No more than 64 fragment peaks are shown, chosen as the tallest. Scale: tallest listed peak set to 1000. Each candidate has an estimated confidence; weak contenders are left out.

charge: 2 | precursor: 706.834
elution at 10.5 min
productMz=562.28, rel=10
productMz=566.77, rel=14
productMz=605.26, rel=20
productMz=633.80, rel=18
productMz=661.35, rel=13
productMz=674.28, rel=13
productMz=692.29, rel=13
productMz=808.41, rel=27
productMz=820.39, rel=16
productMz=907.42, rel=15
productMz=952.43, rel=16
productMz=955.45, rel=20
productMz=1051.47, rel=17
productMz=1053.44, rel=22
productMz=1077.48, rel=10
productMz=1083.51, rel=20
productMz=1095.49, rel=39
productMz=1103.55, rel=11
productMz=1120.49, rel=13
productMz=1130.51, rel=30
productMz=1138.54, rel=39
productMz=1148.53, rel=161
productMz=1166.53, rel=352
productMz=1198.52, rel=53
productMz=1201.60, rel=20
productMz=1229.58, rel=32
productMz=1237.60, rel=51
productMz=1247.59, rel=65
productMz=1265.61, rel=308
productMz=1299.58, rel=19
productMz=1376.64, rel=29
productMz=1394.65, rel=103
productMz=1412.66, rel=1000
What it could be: {"LTDQM(ox)SKSSTAVE": "99%"}
Molecular formula: C56H97N15O25S
Calculated monoisotopic mass: 1411.6501 Da
Bonds covered: 11 of 12
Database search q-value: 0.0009
Species: Caenorhabditis elegans
Measured neutral mass: 1411.653 Da
Order not shown by the fragments: S9-T10
Labelled peaks: 1412.66 = prec+; 1166.53 = b11+; 1265.61 = b12+; 1148.53 = b11-H2O+; 1247.59 = b12-H2O+; 1198.52 = y11+; 1237.60 = a12+; 1095.49 = b10+; 1138.54 = a11+; 808.41 = y8+; 605.26 = b5+; 1083.51 = y10+; 955.45 = y9+; 1299.58 = y12+; 820.39 = b7+; 907.42 = b8+; 692.29 = b6+; 674.28 = b6-H2O+; 1077.48 = b10-H2O+

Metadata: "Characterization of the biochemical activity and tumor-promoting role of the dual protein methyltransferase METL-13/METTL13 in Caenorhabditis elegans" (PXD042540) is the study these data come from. The sample was prepared from Caenorhabditis elegans. The protease here was Glu-C.